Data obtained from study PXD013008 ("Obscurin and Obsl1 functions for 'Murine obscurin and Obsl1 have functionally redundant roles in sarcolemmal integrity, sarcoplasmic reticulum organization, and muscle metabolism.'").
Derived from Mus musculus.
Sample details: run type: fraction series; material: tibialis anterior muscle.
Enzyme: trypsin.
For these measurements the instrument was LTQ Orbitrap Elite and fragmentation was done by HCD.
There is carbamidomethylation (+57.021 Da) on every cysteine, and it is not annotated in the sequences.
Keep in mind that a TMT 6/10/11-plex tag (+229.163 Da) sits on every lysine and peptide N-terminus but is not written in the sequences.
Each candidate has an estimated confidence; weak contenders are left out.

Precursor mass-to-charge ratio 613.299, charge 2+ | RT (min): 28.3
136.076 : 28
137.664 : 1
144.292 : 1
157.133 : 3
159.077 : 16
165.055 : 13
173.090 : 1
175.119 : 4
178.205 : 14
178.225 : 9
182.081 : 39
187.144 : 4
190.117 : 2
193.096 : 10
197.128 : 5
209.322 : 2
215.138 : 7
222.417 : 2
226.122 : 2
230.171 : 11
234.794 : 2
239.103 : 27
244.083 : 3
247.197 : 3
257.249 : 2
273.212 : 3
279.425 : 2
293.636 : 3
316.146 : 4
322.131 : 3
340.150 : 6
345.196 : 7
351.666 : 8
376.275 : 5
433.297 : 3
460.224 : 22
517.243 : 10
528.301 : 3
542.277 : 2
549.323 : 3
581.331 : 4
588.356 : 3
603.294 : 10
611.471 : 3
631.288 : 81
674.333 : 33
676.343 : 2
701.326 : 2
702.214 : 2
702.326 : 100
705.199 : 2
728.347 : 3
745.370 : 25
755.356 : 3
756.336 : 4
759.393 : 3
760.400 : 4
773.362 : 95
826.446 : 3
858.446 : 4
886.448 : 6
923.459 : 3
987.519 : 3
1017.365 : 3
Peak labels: 182.081 is y1 +Y; 239.103 is y2 +G; 340.150 is y3 +T; 345.196 is b1 +D; 460.224 is b2 +D; 517.243 is b3 +G; 631.288 is b4 +N; 702.326 is b5 +A; 773.362 is b6 +A; 886.448 is b7 +I; 755.356 is b6-H2O; 756.336 is b6-NH3; 603.294 is a4; 674.333 is a5; 745.370 is a6; 858.446 is a7; 159.077 is TG internal; 187.144 is IT-CO internal; 197.128 is IT-H2O internal; 215.138 is IT internal; 136.076 is immonium Y; 230.171 is tag ion
Possible identities:
1. DDGNAAITGY, probability 0.99
PTMs: only the fixed ones; Molecular formula: C49[13C]4H81N12[15N]O20; Calculated mass: 1224.5825 Da; From protein: Myosin-binding protein C, slow-type (Mybpc1, A0A571BEN1); Location: 926-935; Taxon: Mus musculus; Precursor neutral mass: 1224.583 Da; Termini: one end was not made by the enzyme; Residues the ladder does not order: none